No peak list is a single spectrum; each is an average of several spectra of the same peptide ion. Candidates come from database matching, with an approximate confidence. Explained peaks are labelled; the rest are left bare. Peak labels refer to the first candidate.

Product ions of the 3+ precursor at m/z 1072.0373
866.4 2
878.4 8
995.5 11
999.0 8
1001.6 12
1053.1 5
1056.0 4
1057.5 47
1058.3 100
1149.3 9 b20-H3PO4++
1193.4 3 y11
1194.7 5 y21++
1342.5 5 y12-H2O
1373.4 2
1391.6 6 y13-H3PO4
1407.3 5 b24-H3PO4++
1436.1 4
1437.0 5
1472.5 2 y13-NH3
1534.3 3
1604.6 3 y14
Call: [+28.0313]-T[+79.9663]Q[+0.9840]TEEEAEHESDDDES[+79.9663]MGGEEEEEAGK[+28.0313]
Match confidence: 0.25
Other candidates: [+28.0313]-TQ[+0.9840]TEEEAEHES[+79.9663]DDDES[+79.9663]MGGEEEEEAGK[+28.0313] 0.25; [+28.0313]-TQ[+0.9840]T[+79.9663]EEEAEHESDDDES[+79.9663]MGGEEEEEAGK[+28.0313] 0.20; [+28.0313]-T[+79.9663]Q[+0.9840]TEEEAEHES[+79.9663]DDDESMGGEEEEEAGK[+28.0313] 0.05
The fragments leave the site open.

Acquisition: This sample is of Arabidopsis thaliana origin. Note that fragmentation was by CID. Fragment masses are of low resolution, good to about 0.5 m/z.